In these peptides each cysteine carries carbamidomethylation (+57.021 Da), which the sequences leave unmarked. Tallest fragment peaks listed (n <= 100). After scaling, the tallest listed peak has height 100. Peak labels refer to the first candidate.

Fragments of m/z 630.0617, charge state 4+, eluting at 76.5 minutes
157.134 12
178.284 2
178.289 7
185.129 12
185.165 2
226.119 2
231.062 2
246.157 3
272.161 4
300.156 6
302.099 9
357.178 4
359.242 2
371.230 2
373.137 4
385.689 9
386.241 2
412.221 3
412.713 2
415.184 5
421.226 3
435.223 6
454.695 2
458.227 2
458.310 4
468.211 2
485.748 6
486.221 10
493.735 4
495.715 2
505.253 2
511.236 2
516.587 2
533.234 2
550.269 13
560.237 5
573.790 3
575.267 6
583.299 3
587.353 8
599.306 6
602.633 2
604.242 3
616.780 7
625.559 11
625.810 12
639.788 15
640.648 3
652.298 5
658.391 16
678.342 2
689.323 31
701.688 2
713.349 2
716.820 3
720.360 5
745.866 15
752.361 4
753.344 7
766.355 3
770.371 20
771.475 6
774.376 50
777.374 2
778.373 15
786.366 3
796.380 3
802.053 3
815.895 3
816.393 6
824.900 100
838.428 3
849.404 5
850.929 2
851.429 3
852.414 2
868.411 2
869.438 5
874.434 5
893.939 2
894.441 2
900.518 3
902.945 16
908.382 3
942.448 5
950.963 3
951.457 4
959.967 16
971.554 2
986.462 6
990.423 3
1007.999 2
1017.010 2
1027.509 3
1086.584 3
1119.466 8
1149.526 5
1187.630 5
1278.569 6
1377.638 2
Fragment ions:
y4: 583.299
y5 +H: 720.360
y6 +E: 849.404
y7 +H: 986.462
y7^2: 493.735
y8 +Y: 1149.526
y8^2: 575.267
y9 +E: 1278.569
y9^2: 639.788
y10 +V: 1377.638
y10^2: 689.323
y11^2 +L: 745.866
y12^2 +G: 774.376
y12^3: 516.587
y13^2 +T: 824.900
y13^3: 550.269
y14^2 +V: 874.434
y15^2 +G: 902.945
y16^2 +N: 959.967
y18^3 +AL: 701.688
y20^3 +DD: 778.373
y21^3 +A: 802.053
b2 +LA: 185.129
b3 +D: 300.156
b4 +D: 415.184
b5 +A: 486.221
b6 +L: 599.306
b7 +N: 713.349
b8 +G: 770.371
b9 +V: 869.438
b11 +TG: 1027.509
y13-H2O^2: 815.895
y13-NH3^2: 816.393
y15-H2O^2: 893.939
y16-H2O^2: 950.963
y16-NH3^2: 951.457
y17-NH3^2: 1007.999
b5-H2O: 468.211
b8-H2O: 752.361
b8-NH3: 753.344
b9-H2O: 851.429
b9-NH3: 852.414
a2: 157.134
a3: 272.161
a5: 458.227
p-H2O^4: 625.559
p-NH3^4: 625.810
internal DD: 231.062
internal ADD: 302.099
internal VTGL: 371.230
internal ADDA: 373.137
y15-H2O^2+i: 894.441
Best candidate: LADDALNGVTGLVEYHEHFNRF (0.99)
Chemical formula: C113H165N31O35
Monoisotopic mass: 2516.2084 Da
Bond coverage: 18 of 21
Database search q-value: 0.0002
Taxon: Escherichia coli

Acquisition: The sample was prepared from Escherichia coli. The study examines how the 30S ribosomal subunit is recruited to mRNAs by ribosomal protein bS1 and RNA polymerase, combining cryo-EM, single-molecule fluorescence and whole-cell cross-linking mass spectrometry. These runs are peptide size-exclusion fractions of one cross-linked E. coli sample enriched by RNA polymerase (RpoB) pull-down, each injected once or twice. Experimental condition: fraction: peptide SEC fraction 9. The proteins were cleaved with trypsin. The instrument in this experiment was Orbitrap Fusion Lumos; ions were fragmented by HCD.